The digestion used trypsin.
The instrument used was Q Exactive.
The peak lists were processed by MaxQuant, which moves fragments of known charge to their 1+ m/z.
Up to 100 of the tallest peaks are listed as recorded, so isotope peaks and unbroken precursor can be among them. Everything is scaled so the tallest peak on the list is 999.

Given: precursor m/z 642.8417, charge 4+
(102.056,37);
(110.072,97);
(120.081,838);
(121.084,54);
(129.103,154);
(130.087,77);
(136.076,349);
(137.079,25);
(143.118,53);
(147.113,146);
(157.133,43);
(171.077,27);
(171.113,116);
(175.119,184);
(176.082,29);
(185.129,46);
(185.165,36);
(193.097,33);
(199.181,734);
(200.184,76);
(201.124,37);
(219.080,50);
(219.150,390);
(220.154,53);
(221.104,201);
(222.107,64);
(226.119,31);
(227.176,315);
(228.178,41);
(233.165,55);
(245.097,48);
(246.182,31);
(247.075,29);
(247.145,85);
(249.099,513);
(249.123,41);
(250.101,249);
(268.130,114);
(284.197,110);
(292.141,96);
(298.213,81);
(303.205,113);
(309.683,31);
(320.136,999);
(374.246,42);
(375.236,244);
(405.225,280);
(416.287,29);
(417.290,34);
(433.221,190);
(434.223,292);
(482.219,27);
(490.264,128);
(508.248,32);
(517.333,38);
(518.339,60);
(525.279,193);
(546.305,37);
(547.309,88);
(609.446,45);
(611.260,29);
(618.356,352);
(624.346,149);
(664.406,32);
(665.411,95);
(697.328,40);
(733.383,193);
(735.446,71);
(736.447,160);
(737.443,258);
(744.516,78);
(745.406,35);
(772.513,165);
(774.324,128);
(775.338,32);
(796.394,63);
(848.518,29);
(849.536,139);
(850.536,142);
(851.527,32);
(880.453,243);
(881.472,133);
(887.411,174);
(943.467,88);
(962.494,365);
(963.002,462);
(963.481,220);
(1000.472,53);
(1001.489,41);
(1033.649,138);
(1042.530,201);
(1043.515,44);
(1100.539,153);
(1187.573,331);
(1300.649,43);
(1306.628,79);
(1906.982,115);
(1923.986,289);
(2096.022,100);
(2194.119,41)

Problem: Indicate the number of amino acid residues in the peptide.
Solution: The peptide has 23 residues.

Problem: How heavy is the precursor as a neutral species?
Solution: 2567.338 Da, where the mass equals 4 times (m/z − 1.00728).

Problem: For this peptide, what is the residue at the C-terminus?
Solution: Arginine [R].

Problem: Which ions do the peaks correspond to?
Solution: 175.119 -> y1+, 375.236 -> y3+, 490.264 -> y4+, 618.356 -> y5+, 309.683 -> y5++, 733.383 -> y6+, 880.453 -> y7+, 1043.515 -> y8+, 1100.539 -> y9+, 1187.573 -> y10+, 1300.649 -> y11+, 434.223 -> y11+++, 1923.986 -> y17+, 962.494 -> y17++, 2096.022 -> y19+, 227.176 -> b2+, 374.246 -> b3+, 2194.119 -> b20+, 1906.982 -> y17-NH3+, 199.181 -> a2+, 201.124 -> internal-IS, 219.150 -> internal-FV-CO, 247.145 -> internal-FV, 525.279 -> internal-PGRVD, 624.346 -> internal-PGRVDV, 120.081 -> Imm-F, 136.076 -> Imm-Y, 121.084 -> Imm-F isotope, 137.079 -> Imm-Y isotope, 200.184 -> a2+ isotope, 220.154 -> internal-FV-CO isotope, 228.178 -> b2+ isotope, 963.002 -> y17++ isotope

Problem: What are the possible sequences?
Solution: IIFVGDPGRVDVISGYFDKDSIR
Match confidence: 0.99

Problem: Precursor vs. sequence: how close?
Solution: Error -0.3 ppm vs. calculated m/z 642.8419.